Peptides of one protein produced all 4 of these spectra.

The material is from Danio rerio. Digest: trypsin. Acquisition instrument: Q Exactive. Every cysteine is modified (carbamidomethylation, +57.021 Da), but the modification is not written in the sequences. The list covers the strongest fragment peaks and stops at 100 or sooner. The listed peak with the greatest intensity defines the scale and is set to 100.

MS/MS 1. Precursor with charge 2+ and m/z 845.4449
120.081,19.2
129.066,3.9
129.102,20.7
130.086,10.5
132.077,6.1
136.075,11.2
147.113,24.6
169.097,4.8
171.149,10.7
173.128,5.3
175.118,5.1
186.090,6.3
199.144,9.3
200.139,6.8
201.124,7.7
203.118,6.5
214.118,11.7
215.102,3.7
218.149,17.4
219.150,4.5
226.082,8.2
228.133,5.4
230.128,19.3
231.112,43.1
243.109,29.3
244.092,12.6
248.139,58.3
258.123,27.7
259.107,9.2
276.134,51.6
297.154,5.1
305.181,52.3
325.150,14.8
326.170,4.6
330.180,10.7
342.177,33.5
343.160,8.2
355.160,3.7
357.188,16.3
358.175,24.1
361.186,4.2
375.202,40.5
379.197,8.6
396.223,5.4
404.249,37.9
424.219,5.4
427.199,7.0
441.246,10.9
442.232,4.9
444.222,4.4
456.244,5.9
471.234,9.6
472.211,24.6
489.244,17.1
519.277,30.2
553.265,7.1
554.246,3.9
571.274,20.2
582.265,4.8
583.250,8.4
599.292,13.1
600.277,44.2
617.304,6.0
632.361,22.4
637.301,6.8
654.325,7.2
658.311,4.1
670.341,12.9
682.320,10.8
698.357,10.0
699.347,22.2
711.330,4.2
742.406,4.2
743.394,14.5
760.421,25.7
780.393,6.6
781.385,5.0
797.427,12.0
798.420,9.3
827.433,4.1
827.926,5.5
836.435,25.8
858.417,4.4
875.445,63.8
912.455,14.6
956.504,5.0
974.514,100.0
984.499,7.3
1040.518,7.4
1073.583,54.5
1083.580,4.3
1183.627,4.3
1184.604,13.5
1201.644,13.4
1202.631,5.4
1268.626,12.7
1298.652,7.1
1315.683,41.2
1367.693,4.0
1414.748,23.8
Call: QFVNQVVDQLDVSAK
Match probability: 99%
Other possibilities: none close
Fragment ions: 147.11 -> y1, 218.15 -> y2, 305.18 -> y3, 404.25 -> y4, 519.28 -> y5, 632.36 -> y6, 760.42 -> y7, 875.45 -> y8, 974.51 -> y9, 1073.58 -> y10, 1201.64 -> y11, 1315.68 -> y12, 1414.75 -> y13, 276.13 -> b2, 375.20 -> b3, 489.24 -> b4, 617.30 -> b5, 129.10 -> y1-H2O, 130.09 -> y1-NH3, 200.14 -> y2-H2O, 201.12 -> y2-NH3, 742.41 -> y7-H2O, 743.39 -> y7-NH3, 858.42 -> y8-NH3, 956.50 -> y9-H2O, 1183.63 -> y11-H2O, 1184.60 -> y11-NH3, 1298.65 -> y12-NH3, 258.12 -> b2-H2O, 259.11 -> b2-NH3, 357.19 -> b3-H2O, 358.18 -> b3-NH3, 471.23 -> b4-H2O, 599.29 -> b5-H2O, 600.28 -> b5-NH3, 698.36 -> b6-H2O, 699.35 -> b6-NH3, 797.43 -> b7-H2O, 798.42 -> b7-NH3, 912.46 -> b8-H2O, 1040.52 -> b9-H2O, 1268.63 -> b11-H2O, 1367.69 -> b12-H2O, 248.14 -> a2, 836.44 -> parent-H2O++, 171.15 -> int(VV-CO), 199.14 -> int(VV), 214.12 -> int(VN), 215.10 -> int(VD), 228.13 -> int(QV), 243.11 -> int(NQ), 244.09 -> int(DQ), 342.18 -> int(VNQ), 343.16 -> int(VDQ), 361.19 -> int(FVN), 441.25 -> int(VNQV), 442.23 -> int(QVVD), 456.24 -> int(VDQL), 120.08 -> imm F

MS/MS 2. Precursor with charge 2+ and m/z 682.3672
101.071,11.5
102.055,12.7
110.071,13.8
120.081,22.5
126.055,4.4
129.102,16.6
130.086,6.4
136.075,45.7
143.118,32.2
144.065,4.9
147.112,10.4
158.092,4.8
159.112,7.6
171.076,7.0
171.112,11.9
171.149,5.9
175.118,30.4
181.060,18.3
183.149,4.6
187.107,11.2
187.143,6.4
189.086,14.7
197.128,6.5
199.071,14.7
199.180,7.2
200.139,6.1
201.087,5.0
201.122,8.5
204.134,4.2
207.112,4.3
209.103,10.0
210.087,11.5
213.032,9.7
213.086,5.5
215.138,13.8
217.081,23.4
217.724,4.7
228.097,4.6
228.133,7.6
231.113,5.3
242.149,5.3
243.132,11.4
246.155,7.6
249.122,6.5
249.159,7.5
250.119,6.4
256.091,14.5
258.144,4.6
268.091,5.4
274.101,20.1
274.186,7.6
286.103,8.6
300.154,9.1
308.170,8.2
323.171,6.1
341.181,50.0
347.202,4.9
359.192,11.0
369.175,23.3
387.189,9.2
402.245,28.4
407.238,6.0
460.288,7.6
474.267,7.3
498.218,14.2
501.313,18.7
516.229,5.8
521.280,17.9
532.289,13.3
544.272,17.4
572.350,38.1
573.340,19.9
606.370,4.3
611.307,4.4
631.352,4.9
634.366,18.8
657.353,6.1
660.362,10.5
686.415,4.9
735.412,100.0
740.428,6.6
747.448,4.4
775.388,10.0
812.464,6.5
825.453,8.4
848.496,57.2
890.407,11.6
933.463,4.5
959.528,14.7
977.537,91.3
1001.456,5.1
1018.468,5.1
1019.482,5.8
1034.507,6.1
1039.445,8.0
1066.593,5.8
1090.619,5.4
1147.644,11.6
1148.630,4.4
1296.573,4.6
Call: ESGIEIYAVGVAR
Match probability: 99%
Other possibilities: none close
Fragment ions: 175.12 -> y1, 246.16 -> y2, 402.25 -> y4, 501.31 -> y5, 572.35 -> y6, 735.41 -> y7, 848.50 -> y8, 977.54 -> y9, 1090.62 -> y10, 1147.64 -> y11, 217.08 -> b2, 274.10 -> b3, 387.19 -> b4, 516.23 -> b5, 158.09 -> y1-NH3, 959.53 -> y9-H2O, 199.07 -> b2-H2O, 256.09 -> b3-H2O, 369.18 -> b4-H2O, 498.22 -> b5-H2O, 611.31 -> b6-H2O, 102.06 -> a1, 189.09 -> a2, 359.19 -> a4, 143.12 -> int(GI-CO), 171.11 -> int(GI), 215.14 -> int(IE-CO), 228.13 -> int(AVG), 243.13 -> int(IE), 258.14 -> int(SGI), 300.15 -> int(GIE), 136.08 -> imm Y

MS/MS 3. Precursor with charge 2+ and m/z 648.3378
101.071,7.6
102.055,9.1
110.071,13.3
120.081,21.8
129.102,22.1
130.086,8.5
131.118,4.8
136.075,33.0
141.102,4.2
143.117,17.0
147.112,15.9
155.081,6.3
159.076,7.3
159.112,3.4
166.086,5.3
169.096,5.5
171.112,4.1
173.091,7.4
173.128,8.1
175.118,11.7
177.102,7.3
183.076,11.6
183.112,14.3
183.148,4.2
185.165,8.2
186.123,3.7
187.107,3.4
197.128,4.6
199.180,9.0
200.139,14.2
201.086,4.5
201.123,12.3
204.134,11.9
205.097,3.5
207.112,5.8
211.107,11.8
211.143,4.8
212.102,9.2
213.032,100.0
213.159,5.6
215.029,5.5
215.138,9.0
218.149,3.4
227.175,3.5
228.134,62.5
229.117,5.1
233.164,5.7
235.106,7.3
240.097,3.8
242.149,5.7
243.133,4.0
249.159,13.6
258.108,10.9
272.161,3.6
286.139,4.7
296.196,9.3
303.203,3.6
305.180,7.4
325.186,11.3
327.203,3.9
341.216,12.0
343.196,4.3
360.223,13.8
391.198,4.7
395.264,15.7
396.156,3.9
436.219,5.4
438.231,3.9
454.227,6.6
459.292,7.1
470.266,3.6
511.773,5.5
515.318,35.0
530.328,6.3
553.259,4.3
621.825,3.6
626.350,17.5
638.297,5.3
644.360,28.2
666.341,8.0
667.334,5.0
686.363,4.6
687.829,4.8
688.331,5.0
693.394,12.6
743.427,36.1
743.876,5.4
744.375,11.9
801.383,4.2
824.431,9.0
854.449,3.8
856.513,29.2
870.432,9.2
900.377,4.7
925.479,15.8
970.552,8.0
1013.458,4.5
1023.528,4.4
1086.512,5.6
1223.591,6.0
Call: EAGITMYAVGVGK
Match probability: 99%
Other possibilities: none close
Fragment ions: 147.11 -> y1, 204.13 -> y2, 303.20 -> y3, 360.22 -> y4, 459.29 -> y5, 530.33 -> y6, 693.39 -> y7, 824.43 -> y8, 925.48 -> y9, 201.09 -> b2, 258.11 -> b3, 129.10 -> y1-H2O, 130.09 -> y1-NH3, 186.12 -> y2-H2O, 187.11 -> y2-NH3, 343.20 -> y4-NH3, 183.08 -> b2-H2O, 240.10 -> b3-H2O, 454.23 -> b5-H2O, 102.06 -> a1, 173.09 -> a2, 136.08 -> imm Y

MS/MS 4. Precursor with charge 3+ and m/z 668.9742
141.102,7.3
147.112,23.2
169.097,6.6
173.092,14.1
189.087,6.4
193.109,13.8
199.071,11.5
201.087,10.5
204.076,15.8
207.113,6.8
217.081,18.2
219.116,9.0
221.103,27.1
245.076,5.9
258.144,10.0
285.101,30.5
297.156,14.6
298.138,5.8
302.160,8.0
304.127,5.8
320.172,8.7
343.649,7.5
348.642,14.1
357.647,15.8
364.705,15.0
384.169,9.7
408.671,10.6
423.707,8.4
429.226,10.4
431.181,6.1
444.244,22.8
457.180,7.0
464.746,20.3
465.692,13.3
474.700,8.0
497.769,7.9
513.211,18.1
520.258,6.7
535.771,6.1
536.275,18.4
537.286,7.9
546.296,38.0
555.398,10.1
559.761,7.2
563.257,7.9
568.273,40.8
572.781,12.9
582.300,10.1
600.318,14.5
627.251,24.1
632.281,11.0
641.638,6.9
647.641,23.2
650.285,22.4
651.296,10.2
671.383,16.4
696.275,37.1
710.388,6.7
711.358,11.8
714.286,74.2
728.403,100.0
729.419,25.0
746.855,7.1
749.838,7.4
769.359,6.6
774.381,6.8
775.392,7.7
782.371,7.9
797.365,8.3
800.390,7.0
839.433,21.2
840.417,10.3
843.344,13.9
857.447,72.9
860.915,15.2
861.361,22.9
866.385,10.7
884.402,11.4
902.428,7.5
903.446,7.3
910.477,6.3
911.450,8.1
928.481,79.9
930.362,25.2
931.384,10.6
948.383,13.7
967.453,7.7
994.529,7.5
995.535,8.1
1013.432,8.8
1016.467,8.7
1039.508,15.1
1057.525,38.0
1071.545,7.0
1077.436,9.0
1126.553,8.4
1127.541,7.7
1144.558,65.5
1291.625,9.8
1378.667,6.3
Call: HM[Oxidation]VENSFSEAEGARPAEK
Match probability: 99%
Other possibilities: none close
Fragment ions: 147.11 -> y1, 444.24 -> y4, 671.38 -> y6, 728.40 -> y7, 364.71 -> y7++, 857.45 -> y8, 429.23 -> y8++, 928.48 -> y9, 464.75 -> y9++, 1057.53 -> y10, 1144.56 -> y11, 572.78 -> y11++, 1291.63 -> y12, 1378.67 -> y13, 746.86 -> y14++, 860.92 -> y16++, 285.10 -> b2, 384.17 -> b3, 513.21 -> b4, 627.25 -> b5, 714.29 -> b6, 357.65 -> b6++, 861.36 -> b7, 431.18 -> b7++, 948.38 -> b8, 474.70 -> b8++, 1077.44 -> b9, 258.14 -> y2-H2O, 710.39 -> y7-H2O, 839.43 -> y8-H2O, 840.42 -> y8-NH3, 910.48 -> y9-H2O, 911.45 -> y9-NH3, 1039.51 -> y10-H2O, 520.26 -> y10-H2O++, 1126.55 -> y11-H2O, 1127.54 -> y11-NH3, 221.10 -> b2-CH4SO, 320.17 -> b3-CH4SO, 563.26 -> b5-CH4SO, 650.29 -> b6-CH4SO, 696.28 -> b6-H2O, 348.64 -> b6-H2O++, 843.34 -> b7-H2O, 465.69 -> b8-H2O++, 1013.43 -> b9-CH4SO, 647.64 -> parent-CH4SO+++, 141.10 -> int(PA-CO), 169.10 -> int(PA), 173.09 -> int(EA-CO), 189.09 -> int(SE-CO), 199.07 -> int(SE-H2O), 201.09 -> int(EA), 217.08 -> int(SE), 298.14 -> int(PAE)

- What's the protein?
  Matrilin-4 isoform X1 (matn4, A0AC58JRA4).

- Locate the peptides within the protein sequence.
  ESGIEIYAVGVAR (161-173), QFVNQVVDQLDVSAK (733-747), HMVENSFSEAEGARPAEK (797-814), EAGITMYAVGVGK (841-853).

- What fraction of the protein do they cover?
  The peptides cover 59 of the 944 residues, i.e. 6%.